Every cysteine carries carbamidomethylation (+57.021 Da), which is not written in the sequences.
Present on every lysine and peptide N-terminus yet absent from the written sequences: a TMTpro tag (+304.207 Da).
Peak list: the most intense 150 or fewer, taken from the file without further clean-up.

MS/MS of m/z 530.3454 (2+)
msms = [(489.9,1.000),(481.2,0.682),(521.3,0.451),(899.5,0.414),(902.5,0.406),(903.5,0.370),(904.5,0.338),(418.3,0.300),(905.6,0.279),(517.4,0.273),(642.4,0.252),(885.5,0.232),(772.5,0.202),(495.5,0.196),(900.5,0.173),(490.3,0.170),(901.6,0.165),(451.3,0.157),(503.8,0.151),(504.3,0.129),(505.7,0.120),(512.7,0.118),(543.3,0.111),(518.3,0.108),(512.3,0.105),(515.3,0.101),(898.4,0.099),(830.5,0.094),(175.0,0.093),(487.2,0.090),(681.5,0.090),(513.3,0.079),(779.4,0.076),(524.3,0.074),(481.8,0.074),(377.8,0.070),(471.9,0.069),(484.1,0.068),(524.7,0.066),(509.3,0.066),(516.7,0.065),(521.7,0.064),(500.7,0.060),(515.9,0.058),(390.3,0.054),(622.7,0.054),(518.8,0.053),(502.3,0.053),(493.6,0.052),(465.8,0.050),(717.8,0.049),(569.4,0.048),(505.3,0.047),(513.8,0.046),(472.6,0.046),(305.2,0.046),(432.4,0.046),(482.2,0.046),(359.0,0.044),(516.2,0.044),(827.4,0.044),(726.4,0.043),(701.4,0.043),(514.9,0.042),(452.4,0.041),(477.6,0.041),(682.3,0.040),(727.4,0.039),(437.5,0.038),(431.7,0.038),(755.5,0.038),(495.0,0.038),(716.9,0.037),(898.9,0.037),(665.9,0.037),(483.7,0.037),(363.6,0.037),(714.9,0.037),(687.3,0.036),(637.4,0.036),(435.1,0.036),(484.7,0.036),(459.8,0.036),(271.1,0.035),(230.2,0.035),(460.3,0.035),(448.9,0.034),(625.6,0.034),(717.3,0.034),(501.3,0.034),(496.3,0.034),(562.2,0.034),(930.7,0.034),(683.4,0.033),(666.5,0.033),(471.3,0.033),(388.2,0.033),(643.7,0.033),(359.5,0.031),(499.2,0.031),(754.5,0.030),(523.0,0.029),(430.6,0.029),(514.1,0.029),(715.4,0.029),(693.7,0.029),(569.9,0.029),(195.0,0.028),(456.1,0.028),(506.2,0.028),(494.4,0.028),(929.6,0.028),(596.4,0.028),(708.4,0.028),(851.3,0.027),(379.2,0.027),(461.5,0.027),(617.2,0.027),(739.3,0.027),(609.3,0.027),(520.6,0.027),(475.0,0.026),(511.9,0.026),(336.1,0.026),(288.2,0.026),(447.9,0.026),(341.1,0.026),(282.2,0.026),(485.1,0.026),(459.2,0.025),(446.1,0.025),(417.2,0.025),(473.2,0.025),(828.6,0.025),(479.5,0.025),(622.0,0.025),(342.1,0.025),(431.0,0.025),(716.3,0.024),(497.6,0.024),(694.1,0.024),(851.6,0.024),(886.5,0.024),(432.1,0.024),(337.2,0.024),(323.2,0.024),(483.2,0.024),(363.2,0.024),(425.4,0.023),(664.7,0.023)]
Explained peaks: 175.0: y1; 288.2: y2; 390.3: a1; 418.3: b1; 517.4: b2; 518.3: b2 13C; 521.3: p-18^2; 543.3: y5; 596.4: b3-18; 642.4: y6; 754.5: b5-18; 772.5: b5; 885.5: b6; 886.5: b6 13C
Sequences that fit: {"IVPSALR": "80%", "something else": "20%"}
Precursor neutral mass: 1058.676 Da

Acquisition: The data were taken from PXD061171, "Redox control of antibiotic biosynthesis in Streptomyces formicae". Sample organism: Streptomyces formicae. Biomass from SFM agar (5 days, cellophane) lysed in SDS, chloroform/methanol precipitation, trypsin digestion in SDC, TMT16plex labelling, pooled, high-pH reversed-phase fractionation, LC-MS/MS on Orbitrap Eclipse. Sample conditions: material: whole-cell biomass; medium: SFM agar; time: 5 days growth. Enzyme used for proteolysis: trypsin. Recorded with CID fragmentation (instrument: Orbitrap Eclipse). Fragment m/z values are accurate only to about 0.5.